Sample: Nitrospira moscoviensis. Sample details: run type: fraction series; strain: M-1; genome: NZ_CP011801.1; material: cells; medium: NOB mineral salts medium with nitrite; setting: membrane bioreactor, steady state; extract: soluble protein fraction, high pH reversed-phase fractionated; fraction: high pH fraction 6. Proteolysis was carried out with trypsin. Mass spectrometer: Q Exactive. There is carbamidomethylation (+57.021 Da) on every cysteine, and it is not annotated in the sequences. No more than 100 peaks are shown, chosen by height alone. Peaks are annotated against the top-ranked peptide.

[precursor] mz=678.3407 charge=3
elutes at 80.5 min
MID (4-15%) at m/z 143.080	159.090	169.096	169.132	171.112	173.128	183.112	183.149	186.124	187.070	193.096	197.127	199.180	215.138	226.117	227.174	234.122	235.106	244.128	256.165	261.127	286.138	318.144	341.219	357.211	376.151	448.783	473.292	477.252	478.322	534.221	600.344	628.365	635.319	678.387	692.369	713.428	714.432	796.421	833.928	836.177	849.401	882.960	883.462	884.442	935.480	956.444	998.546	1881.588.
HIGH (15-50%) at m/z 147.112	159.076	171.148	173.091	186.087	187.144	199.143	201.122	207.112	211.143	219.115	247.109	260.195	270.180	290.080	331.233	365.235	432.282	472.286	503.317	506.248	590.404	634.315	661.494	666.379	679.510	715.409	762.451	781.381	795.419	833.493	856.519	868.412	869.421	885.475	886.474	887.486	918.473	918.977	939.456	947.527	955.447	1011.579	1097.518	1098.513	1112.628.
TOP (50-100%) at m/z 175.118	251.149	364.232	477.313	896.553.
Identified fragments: 147.11 [y1+ +K], 260.20 [y2+ +L], 331.23 [y3+ +A], 432.28 [y4+ +T], 503.32 [y5+ +A], 666.38 [y6+ +Y], 795.42 [y7+ +E], 955.45 [y8+ +C], 251.15 [b2+ +LH], 364.23 [b3+ +L], 477.31 [b4+ +I], 590.40 [b5+ +I], 762.45 [b7+ +GD], 833.49 [b8+ +A], 947.53 [b9+ +N], 226.12 [int. ATA-H2O], 244.13 [int. ATA], 286.14 [int. IGD], 357.21 [int. ATAL], 365.24 [b3+ isotope], 796.42 [y7+ isotope], 956.44 [y8+ isotope]
Leading candidate: LHLIIGDANMCEYATALK (firm)
Modifications: only the fixed ones
Molecular formula: C89H145N23O27S2
Theoretical neutral mass: 2032.0122 Da
Precursor error: -5.8 ppm
Matched intensity: 32%
Bonds covered: 15 of 17
Protein: Pup deamidase/depupylase (dop, A0A0K2G8D5)
Position in protein: 248-265
Observed mass: 2032.000 Da